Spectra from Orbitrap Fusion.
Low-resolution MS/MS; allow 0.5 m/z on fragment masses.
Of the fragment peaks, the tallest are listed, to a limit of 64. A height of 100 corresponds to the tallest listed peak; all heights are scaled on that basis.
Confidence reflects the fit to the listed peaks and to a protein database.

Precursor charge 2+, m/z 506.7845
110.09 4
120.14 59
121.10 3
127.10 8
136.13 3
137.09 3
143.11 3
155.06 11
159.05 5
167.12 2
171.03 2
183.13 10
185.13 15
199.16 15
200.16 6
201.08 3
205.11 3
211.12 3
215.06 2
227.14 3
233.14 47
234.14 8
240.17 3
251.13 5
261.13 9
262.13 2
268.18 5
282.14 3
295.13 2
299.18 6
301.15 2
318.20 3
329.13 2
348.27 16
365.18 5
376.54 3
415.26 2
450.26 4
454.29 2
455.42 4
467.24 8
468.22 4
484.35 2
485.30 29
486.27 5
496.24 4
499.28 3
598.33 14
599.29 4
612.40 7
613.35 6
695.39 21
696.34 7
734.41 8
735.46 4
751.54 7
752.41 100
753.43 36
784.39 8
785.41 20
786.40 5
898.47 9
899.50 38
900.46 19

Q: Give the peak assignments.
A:
185.13,y1 +R[Label:13C(6)15N(4)]
299.18,y2 +N
485.30,y3 +W
598.33,y4 +I
695.39,y5 +P
348.27,y5^2
752.41,y6 +G
899.50,y7 +F
450.26,y7^2
261.13,b2 +IF
318.20,b3 +G
415.26,b4 +P
167.12,y1-H2O
282.14,y2-NH3
467.24,y3-H2O
734.41,y6-H2O
233.14,a2
120.14,imm F
159.05,imm W
486.27,y3 iso1
599.29,y4 iso1
753.43,y6 iso1
900.46,y7 iso1

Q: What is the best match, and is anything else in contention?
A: IFGPIWNR[Label:13C(6)15N(4)]
Match confidence: 0.99
Other candidates: none in contention

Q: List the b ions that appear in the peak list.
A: b2, b3 and b4.

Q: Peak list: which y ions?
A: y1, y2, y3, y4, y5, y6 and y7.